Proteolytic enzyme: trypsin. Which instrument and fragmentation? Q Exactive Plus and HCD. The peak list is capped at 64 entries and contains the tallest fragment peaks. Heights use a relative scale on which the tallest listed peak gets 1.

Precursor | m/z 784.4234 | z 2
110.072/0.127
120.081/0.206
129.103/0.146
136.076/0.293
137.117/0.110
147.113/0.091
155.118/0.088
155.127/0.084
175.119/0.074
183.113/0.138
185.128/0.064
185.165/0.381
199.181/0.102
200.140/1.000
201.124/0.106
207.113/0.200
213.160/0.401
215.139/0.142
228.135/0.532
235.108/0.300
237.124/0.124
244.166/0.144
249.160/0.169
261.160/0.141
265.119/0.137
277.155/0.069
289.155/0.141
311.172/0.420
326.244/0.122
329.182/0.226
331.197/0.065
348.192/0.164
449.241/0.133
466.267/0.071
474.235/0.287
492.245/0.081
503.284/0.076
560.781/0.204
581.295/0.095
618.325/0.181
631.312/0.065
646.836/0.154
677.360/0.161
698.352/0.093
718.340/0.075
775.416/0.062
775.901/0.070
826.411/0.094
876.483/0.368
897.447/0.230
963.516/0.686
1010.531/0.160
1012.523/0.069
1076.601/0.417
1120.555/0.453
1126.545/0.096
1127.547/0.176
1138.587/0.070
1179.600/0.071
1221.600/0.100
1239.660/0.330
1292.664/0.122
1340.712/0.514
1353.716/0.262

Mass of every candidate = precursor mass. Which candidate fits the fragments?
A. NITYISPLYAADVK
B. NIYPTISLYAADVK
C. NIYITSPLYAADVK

Answer: A
The b and y ion matches total 10 for A, 4 for B and 6 for C.

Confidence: 99%
Peak labels: 200.140 a2; 963.516 y9; 228.135 b2; 1340.712 y12; 311.172 b3-H2O; 1076.601 y10; 876.483 y8; 1239.660 y11; 235.108 int YA; 136.076 immonium Y; 474.235 b4-H2O; 329.182 b3; 207.113 int YA-CO; 249.160 int YI-CO; 348.192 int LYA; 129.103 y1-H2O; 215.139 int IT; 183.113 int IS-H2O; 265.119 int TY; 237.124 int TY-CO; 201.124 int IS; 147.113 y1; 492.245 b4; 503.284 y5; 277.155 int YI; 631.312 int PLYAAD; 775.416 precursor-H2O++